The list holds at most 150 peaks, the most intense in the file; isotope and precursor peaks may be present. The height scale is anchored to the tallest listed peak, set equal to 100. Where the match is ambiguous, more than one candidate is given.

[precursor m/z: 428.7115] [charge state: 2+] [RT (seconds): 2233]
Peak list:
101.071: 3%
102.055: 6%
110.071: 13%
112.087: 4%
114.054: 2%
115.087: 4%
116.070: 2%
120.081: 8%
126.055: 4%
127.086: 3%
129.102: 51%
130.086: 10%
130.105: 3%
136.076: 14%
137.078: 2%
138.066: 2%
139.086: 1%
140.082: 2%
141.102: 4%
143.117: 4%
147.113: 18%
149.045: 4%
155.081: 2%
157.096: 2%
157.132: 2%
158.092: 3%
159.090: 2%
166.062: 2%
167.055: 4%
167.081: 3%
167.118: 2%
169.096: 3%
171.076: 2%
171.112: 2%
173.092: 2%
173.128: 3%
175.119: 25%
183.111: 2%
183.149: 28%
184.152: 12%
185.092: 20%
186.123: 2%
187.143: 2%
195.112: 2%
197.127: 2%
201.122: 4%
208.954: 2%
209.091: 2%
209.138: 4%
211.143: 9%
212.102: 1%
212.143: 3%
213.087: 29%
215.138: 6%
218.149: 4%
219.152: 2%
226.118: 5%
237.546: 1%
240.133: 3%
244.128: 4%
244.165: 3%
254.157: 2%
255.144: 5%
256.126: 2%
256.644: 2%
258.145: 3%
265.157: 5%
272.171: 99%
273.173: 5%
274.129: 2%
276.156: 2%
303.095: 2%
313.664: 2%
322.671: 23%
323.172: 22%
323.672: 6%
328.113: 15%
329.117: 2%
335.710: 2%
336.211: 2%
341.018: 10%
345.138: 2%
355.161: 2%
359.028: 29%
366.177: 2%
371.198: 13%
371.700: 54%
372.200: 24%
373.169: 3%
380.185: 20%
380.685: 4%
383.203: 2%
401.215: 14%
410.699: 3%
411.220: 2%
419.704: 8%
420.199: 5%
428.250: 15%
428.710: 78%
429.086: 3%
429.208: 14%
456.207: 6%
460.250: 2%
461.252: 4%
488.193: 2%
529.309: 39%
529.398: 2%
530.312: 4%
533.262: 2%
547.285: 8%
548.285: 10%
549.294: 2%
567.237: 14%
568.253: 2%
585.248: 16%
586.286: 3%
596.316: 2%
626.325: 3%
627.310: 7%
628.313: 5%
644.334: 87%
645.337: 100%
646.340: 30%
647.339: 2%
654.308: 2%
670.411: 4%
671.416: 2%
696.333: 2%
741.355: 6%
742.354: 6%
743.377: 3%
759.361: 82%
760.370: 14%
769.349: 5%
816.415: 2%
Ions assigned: 175.12 y_1 +R, 272.17 y_2 +P, 401.22 y_3 +E, 529.31 y_4 +K, 265.16 y_4^2, 644.33 y_5 +D, 322.67 y_5^2, 759.36 y_6 +D, 380.19 y_6^2, 213.09 b_2 +PD, 328.11 b_3 +D, 456.21 b_4 +K, 585.25 b_5 +E, 158.09 y_1-NH3, 255.14 y_2-NH3, 383.20 y_3-H2O, 256.64 y_4-NH3^2, 626.33 y_5-H2O, 627.31 y_5-NH3, 313.66 y_5-H2O^2, 741.36 y_6-H2O, 567.24 b_5-H2O, 185.09 a_2, 419.70 p-H2O^2, 420.20 p-NH3^2, 428.71 p^2, 240.13 int KE-H2O, 244.13 int DK, 258.15 int KE, 355.16 int DKE-H2O, 373.17 int DKE, 102.06 imm E, 112.09 imm R-NH3, 273.17 y_2+i, 329.12 b_3+i, 380.69 y_6^2+i, 429.21 p^2+i, 530.31 y_4+i, 628.31 y_5-NH3+i, 760.37 y_6+i
Possible peptides:
- PDDKEPR (99%)
Modifications: none
Chemical formula: C35H57N11O14
Monoisotopic mass: 855.4086 Da
Mass error: -0.2 ppm
Share of listed intensity explained: 50%
Precursor neutral mass: 855.408 Da
Termini: one end was not made by the enzyme
Order not shown by the fragments: none

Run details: The biological source of the sample is Mus musculus. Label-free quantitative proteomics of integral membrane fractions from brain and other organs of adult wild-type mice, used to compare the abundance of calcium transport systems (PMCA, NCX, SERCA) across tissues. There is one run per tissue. Conditions of this sample: genotype: wild type; material: intestine; extract: integral membrane fraction (carbonate-extracted); time: adult. The digestion used trypsin.